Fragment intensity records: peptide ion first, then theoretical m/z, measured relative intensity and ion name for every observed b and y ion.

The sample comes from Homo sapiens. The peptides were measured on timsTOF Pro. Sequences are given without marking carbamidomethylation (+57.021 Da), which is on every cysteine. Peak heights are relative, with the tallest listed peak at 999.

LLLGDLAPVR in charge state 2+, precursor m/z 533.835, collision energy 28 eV
227.175 ... 212 (b2)
371.240 ... 755 (y3)
397.281 ... 165 (b4)
442.277 ... 999 (y4)
555.361 ... 79 (y5)
670.388 ... 385 (y6)
696.429 ... 260 (b7)
727.410 ... 543 (y7)
793.482 ... 362 (b8)
840.494 ... 732 (y8)
953.578 ... 307 (y9)

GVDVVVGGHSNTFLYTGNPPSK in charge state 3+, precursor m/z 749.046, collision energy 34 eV
272.124 ... 410 (b3)
331.198 ... 164 (y3)
371.193 ... 999 (b4)
428.250 ... 568 (y4)
470.261 ... 404 (b5)
542.293 ... 260 (y5)
562.293 ... 424 (y10(2+))
569.329 ... 226 (b6)
599.315 ... 602 (y6)
612.817 ... 171 (y11(2+))
700.362 ... 438 (y7)
820.431 ... 315 (b9)
838.905 ... 349 (y16(2+))
863.426 ... 315 (y8)
888.439 ... 144 (y17(2+))
937.973 ... 438 (y18(2+))
976.510 ... 150 (y9)
987.508 ... 376 (y19(2+))
1045.021 ... 144 (y20(2+))
1050.013 ... 342 (b21(2+))
1122.554 ... 62 (b12)
1123.578 ... 342 (y10)
1269.622 ... 226 (b13)
1562.760 ... 212 (y14)
1619.781 ... 205 (y15)

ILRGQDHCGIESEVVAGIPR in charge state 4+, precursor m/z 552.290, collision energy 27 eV
272.172 ... 558 (y2)
383.277 ... 955 (b3)
442.277 ... 999 (y4)
490.740 ... 455 (b8(2+))
513.314 ... 602 (y5)
612.383 ... 264 (y6)
640.314 ... 911 (b11(2+))
683.830 ... 705 (b12(2+))
711.451 ... 573 (y7)
748.352 ... 823 (b13(2+))
820.442 ... 529 (b7)
980.473 ... 162 (b8)

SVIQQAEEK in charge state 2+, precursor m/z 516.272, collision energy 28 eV
476.235 ... 506 (y4)
604.294 ... 999 (y5)
732.352 ... 719 (y6)
756.389 ... 480 (b7)
845.436 ... 906 (y7)
944.505 ... 306 (y8)

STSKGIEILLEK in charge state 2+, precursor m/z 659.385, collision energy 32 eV
389.239 ... 999 (y3)
461.235 ... 630 (b5)
502.324 ... 315 (y4)
574.320 ... 315 (b6)
615.408 ... 619 (y5)
703.362 ... 250 (b7)
744.450 ... 337 (y6)
816.446 ... 521 (b8)
929.530 ... 228 (b9)

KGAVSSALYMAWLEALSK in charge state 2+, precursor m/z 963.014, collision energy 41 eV
234.145 ... 423 (y2)
356.229 ... 223 (b4)
530.293 ... 153 (b6)
547.309 ... 259 (y5)
601.330 ... 646 (b7)
714.414 ... 999 (b8)
877.478 ... 235 (b9)
917.509 ... 129 (y8)
1008.518 ... 411 (b10)
1265.635 ... 212 (b12)
1482.766 ... 118 (y13)
1507.761 ... 141 (b14)
1578.798 ... 529 (b15)
1691.883 ... 423 (b16)